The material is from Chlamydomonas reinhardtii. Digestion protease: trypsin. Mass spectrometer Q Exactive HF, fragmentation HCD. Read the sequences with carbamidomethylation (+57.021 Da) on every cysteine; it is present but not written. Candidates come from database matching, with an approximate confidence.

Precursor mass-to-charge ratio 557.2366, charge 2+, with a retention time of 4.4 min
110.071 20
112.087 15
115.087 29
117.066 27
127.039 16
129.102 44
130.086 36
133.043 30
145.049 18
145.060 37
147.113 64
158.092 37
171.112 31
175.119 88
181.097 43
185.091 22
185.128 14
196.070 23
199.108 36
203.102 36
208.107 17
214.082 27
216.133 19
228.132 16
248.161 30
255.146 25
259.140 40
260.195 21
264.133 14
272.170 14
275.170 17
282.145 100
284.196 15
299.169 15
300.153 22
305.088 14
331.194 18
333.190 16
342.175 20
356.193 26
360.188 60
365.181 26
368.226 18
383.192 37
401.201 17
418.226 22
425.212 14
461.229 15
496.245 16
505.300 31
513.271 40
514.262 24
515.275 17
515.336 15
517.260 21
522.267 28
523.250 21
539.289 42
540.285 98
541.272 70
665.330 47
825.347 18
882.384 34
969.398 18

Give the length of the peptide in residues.
Number of residues: 11.

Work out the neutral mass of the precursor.
Subtract 1.00728 from the m/z and multiply the result by 2: 1112.459 Da.

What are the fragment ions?
147.113 (y1 +K), 260.195 (y2 +L), 505.300 (y5 +GST), 665.330 (y6 +C), 825.347 (y7 +C), 882.384 (y8 +G), 969.398 (y9 +S), 145.060 (b2 +GS), 129.102 (y1-18), 130.086 (y1-17), 214.082 (b3-18), 117.066 (a2), 133.043 (C(cam) immonium)

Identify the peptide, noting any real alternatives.
GSSGCCGSTLK (very strong, 99%)

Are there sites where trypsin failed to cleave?
No missed sites.

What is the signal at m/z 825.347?
m/z 825.347, ion y7, the last 7 residues (CCGSTLK), charge 1+.

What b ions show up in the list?
b2.

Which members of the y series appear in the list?
y1, y2, y5, y6, y7, y8 and y9.